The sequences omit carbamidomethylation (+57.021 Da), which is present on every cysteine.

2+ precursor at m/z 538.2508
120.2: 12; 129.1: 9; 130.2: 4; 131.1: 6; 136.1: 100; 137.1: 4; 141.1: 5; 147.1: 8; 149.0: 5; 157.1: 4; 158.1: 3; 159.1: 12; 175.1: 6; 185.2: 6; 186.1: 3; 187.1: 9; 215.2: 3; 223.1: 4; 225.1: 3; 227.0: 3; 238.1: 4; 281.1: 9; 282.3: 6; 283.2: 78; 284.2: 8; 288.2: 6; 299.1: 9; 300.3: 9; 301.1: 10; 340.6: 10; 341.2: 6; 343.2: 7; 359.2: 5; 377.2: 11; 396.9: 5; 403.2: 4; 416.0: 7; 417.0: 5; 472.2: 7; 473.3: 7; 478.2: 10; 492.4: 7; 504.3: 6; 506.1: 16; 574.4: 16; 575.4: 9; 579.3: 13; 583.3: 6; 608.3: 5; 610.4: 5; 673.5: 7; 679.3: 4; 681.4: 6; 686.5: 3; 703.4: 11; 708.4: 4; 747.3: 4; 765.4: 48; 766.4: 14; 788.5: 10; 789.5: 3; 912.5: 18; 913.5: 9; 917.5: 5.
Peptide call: YFGETTTEK
Chance of being right: 99%
Runners-up: none
Mods: none | Molecular formula: C48H70N10O18 | Calculated mass: 1074.4870 Da | Precursor mass error: +0.1 ppm | Backbone bonds with an ion: 7 of 8 | Protein match: Phosphoribosylformylglycinamidine synthase subunit PurL (purL, I7GEW9) | Residues the ladder does not order: T7-E8
Marked peaks: 283.2 a2, 765.4 y7, 912.5 y8, 766.4 y7 isotope, 579.3 y5, 120.2 imm. F, 377.2 y3, 478.2 y4, 281.1 y5-H2O++, 129.1 y1-H2O, 913.5 y8 isotope, 147.1 y1, 681.4 b6-H2O, 359.2 y3-H2O, 747.3 y7-H2O, 708.4 y6

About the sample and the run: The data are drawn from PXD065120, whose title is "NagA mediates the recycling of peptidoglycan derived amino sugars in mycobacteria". This one is from Mycolicibacterium smegmatis. Peptides were produced with trypsin as the protease. Instrument | Orbitrap Fusion. Expect fragment mass errors of up to 0.5 m/z.